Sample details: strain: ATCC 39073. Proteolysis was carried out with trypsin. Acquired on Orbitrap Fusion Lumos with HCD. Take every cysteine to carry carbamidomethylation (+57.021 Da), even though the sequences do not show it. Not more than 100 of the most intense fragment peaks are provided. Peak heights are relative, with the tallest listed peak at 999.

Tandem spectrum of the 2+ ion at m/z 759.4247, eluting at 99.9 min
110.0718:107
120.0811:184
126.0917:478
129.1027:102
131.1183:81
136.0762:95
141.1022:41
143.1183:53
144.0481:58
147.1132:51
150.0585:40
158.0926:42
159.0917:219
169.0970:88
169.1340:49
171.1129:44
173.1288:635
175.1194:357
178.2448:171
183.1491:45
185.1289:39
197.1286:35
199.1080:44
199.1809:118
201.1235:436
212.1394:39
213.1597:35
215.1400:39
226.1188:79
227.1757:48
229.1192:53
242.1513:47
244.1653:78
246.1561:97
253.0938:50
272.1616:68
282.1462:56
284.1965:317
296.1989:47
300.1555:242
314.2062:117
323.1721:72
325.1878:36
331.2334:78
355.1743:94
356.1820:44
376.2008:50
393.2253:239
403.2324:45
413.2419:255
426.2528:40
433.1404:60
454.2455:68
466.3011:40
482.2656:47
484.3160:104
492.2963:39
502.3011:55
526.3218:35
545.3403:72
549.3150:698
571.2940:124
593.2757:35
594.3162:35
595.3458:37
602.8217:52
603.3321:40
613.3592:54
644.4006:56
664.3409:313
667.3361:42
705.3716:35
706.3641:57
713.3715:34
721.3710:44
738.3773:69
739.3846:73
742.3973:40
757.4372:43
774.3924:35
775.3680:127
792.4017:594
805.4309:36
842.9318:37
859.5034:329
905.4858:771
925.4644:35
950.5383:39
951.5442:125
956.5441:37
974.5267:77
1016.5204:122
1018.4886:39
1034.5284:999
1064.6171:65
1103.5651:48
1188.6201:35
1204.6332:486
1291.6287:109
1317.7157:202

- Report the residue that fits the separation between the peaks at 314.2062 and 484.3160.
  The gap amounts to 170.1098; the matching residue is lysine (K) with acetylation at residue mass 170.1055.

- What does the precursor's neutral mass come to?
  (m/z − 1.00728) × 2 = 1516.835 Da.

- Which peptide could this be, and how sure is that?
  SILK[Acetyl]EIQDGVFAR (fairly high, 90%)

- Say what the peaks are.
    120.08 Imm-F
  126.09 Imm-K(ac)-NH3
  143.12 Imm-K(ac)
  158.09 y1-NH3
  173.13 a2
  175.12 y1
  199.18 internal-IL-CO
  201.12 b2
  227.18 internal-IL
  242.15 internal-IQ
  246.16 y2
  272.16 internal-K[Acetyl]E-CO
  282.15 internal-K[Acetyl]E-H2O
  284.20 internal-LK[Acetyl]
  296.20 b3-H2O
  300.16 internal-K[Acetyl]E
  314.21 b3
  376.20 y3-NH3
  393.23 y3
  413.24 internal-LK[Acetyl]E
  466.30 b4-H2O
  484.32 b4
  492.30 y4
  526.32 internal-ILK[Acetyl]E
  549.32 y5
  595.35 b5-H2O
  602.82 y10^2+
  613.36 b5
  664.34 y6
  774.39 y7-H2O
  775.37 y7-NH3
  792.40 y7
  905.49 y8
  1016.52 y9-H2O
  1034.53 y9
  1204.63 y10
  1317.72 y11

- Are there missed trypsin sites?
  Count: 0.

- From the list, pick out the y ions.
  y1, y2, y3, y4, y5, y6, y7, y8, y9, y10 and y11.

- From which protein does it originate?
  Ketol-acid reductoisomerase (NADP(+)) (ilvC, Q2RIS6), residues 277 to 289 (not unique: other genes encoding it, 1).

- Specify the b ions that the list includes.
  b2, b3, b4 and b5.